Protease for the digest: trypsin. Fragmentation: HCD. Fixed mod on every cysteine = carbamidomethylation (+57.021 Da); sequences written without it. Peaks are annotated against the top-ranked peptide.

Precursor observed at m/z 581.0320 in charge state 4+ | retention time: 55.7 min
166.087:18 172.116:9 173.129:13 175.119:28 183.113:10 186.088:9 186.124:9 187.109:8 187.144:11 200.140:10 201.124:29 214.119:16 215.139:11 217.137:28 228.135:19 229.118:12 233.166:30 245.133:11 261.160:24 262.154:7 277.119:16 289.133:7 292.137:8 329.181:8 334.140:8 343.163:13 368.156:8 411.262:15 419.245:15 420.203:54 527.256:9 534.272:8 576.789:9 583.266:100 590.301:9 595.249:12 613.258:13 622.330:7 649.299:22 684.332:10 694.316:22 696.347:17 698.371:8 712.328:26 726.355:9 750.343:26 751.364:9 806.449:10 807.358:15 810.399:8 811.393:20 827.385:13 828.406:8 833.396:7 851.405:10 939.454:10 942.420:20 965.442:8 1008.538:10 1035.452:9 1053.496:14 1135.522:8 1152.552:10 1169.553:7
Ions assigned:
- y1 +R, 175.119
- y4 +GGM, 420.203
- y5 +Y, 583.266
- y5++, 292.137
- y6 +I, 696.347
- y7 +M, 827.385
- y8 +D, 942.420
- y10 +NI, 1169.553
- b3 +TEH, 368.156
- b6 +GST, 613.258
- b7 +V, 712.328
- b8 +V, 811.393
- b9 +Q, 939.454
- b10 +N, 1053.496
- b10++, 527.256
- b11 +V, 1152.552
- b11++, 576.789
- y2-NH3, 289.133
- b6-H2O, 595.249
- b7-H2O, 694.316
- a7, 684.332
- int(TV-CO), 173.129
- int(TV-H2O), 183.113
- int(NV-CO), 186.124
- int(VQ-CO), 200.140
- int(TV), 201.124
- int(NV), 214.119
- int(MI-CO), 217.137
- int(VQ), 228.135
- int(ID), 229.118
- int(MI), 245.133
- int(NID), 343.163
Proposed sequence: TEHGSTVVQNVNIDMIYGGMR, very strong
Modified residues: none
Formula: C97H157N29O33S2
Monoisotopic mass: 2320.0940 Da
Mass error: +2.1 ppm
Explained intensity: 61%
Order not fixed by the main ion series: T1-H3, G4-T6, N12-I13, G18-M20